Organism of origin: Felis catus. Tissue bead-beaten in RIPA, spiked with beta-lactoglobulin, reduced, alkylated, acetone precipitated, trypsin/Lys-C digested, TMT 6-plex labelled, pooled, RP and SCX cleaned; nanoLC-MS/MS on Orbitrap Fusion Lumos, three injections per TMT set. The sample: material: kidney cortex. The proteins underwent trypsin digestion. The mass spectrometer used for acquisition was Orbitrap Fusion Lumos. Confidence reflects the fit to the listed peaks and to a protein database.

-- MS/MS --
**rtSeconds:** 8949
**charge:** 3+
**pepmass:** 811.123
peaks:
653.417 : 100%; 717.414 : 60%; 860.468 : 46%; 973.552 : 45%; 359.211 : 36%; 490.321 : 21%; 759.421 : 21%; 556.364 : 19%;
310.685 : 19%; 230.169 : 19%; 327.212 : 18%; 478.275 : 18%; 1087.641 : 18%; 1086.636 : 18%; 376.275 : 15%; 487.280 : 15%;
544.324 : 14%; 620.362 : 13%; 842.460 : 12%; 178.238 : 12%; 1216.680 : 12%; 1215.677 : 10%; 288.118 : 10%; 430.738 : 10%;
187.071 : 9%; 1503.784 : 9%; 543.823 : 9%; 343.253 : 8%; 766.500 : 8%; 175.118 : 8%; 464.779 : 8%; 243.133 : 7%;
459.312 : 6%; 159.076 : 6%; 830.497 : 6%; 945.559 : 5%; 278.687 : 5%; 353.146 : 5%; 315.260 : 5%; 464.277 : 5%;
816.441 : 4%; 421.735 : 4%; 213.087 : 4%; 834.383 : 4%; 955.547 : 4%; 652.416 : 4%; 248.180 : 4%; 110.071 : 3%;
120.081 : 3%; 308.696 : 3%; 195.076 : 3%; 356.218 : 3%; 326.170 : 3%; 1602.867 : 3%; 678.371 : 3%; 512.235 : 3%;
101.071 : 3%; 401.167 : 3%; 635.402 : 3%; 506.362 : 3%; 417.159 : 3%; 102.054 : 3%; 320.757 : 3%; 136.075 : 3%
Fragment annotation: {"y4-CH4SO": 653.42, "y4": 717.41, "b6": 860.47, "b7": 973.55, "y4++": 359.21, "b2": 490.32, "b5": 759.42, "y3-CH4SO": 556.36, "y3++": 310.69, "tag ion": 230.17, "y4-CH4SO++": 327.21, "b8 M+1": 1087.64, "b8": 1086.64, "y1": 376.28, "y3": 620.36, "b6-H2O": 842.46, "y9": 1216.68, "b9": 1215.68, "int(ETG)": 288.12, "int(GE)": 187.07, "b1": 343.25, "y5-CH4SO": 766.50, "int(LE)": 243.13, "y2-CH4SO": 459.31, "int(TG)": 159.08, "y5": 830.50, "a7": 945.56, "y3-CH4SO++": 278.69, "a1": 315.26, "b7-H2O": 955.55, "F immonium": 120.08, "int(ILE)": 356.22, "int(ETGE)": 417.16, "E immonium": 102.05}
Peptide: (tmt)-IFPGDTILETGEVIPPM(ox)K(tmt) (almost certain)
Chemical formula: C106[13C]8H185N21[15N]2O32S; Monoisotopic mass: 2430.3486 Da; Explained intensity: 77%; Protein's organism: Felis catus; Precursor neutral mass: 2430.347 Da